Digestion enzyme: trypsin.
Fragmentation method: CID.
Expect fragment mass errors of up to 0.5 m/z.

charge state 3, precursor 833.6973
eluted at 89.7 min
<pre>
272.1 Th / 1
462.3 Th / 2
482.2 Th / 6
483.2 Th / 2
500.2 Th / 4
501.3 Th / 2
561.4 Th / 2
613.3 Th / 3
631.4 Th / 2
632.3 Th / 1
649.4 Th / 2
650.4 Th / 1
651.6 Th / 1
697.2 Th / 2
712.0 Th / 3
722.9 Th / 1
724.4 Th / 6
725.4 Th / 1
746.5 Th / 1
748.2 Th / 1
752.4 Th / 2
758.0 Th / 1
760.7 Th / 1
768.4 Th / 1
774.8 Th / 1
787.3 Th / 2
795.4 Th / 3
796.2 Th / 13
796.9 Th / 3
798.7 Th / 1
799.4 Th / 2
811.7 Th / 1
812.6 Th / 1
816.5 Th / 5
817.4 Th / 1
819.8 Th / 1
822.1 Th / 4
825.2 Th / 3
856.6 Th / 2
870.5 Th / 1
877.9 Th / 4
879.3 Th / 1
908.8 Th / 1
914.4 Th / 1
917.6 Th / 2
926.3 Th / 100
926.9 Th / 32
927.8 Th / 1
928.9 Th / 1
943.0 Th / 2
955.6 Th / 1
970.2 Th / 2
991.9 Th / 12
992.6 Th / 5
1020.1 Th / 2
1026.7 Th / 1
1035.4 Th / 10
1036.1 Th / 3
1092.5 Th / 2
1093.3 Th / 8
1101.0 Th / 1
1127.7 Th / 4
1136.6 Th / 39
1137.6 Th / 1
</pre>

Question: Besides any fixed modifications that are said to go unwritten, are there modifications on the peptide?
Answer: Yes, as follows: carbamidomethylation on C13 and a heavy SILAC label on R20.

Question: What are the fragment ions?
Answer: 462.3 y3, 724.4 y5, 796.2 y12^2, 926.3 y14^2, 991.9 y15^2, 1035.4 y16^2, 795.4 b14^2, 500.2 b5-H2O, 631.4 b6-H2O, 501.3 b5-H2O 13C, 632.3 b6-H2O 13C, 725.4 y5 13C

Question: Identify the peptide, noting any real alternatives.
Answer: EVSDSMPYPHGQC[Carbamidomethyl]TWYVYNR[Label:13C(6)15N(4)]
Assignment confidence: 99%
Also possible: none close

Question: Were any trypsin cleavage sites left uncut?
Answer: The peptide contains none.

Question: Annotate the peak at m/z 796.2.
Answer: The identity of the m/z 796.2 peak is y12^2: the last 12 residues (PHGQCTWYVYNR), charge 2+.